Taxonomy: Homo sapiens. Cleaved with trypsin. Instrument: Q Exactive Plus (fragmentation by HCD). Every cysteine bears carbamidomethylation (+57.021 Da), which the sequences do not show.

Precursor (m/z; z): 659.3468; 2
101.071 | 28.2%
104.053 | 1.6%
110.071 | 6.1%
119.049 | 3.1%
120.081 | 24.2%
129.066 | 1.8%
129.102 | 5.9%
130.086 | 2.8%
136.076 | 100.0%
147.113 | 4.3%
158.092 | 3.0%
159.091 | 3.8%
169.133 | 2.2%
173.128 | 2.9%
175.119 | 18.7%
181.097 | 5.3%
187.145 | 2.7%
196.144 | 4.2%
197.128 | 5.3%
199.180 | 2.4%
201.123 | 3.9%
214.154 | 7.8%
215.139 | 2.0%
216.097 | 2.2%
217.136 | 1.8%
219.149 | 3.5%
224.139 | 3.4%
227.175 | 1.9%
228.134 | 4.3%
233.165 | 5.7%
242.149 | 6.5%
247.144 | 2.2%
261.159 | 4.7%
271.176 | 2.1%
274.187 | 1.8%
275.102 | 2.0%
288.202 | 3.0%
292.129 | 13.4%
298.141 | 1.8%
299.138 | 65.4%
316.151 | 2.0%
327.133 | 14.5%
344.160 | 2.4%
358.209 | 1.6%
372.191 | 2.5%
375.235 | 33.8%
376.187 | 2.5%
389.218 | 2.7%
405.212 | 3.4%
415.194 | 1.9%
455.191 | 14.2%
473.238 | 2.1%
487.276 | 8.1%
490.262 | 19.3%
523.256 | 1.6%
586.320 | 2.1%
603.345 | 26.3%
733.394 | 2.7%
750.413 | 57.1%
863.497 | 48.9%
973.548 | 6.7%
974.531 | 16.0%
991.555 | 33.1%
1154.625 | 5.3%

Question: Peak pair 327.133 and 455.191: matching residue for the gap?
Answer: The gap amounts to 128.058; the matching residue is glutamine (Q) at residue mass 128.059.

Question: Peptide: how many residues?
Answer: It contains 10 residues.

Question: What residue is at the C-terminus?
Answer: Arginine, i.e. R.

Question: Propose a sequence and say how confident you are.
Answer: YYQLFLDSLR
Confidence: 0.99
Other candidates: n/a

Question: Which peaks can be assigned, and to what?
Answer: immonium Q (101.071); immonium F (120.081); immonium Y (136.076); y1-NH3 (158.092); int(SL-CO) (173.128); y1 (175.119); int(SL) (201.123); int(QL-CO) (214.154); int(LF-CO) (233.165); int(QL) (242.149); int(LF) (261.159); y2-NH3 (271.176); y2 (288.202); int(YQ) (292.129); int(LDS-H2O) (298.141); a2 (299.138); int(LDS) (316.151); b2 (327.133); y3-NH3 (358.209); y3 (375.235); int(FLD) (376.187); int(QLF) (389.218); int(YQL) (405.212); b3 (455.191); y4-NH3 (473.238); y8-H2O^2 (487.276); y4 (490.262); y5-NH3 (586.320); y5 (603.345); y6-NH3 (733.394); y6 (750.413); y7 (863.497); y8-H2O (973.548); y8-NH3 (974.531); y8 (991.555); y9 (1154.625)

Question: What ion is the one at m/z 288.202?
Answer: What appears at m/z 288.202 is y2, namely the last 2 residues (LR), charge 1+.

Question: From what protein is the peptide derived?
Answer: KIF-binding protein (KIFBP, Q96EK5), residues 516 to 525.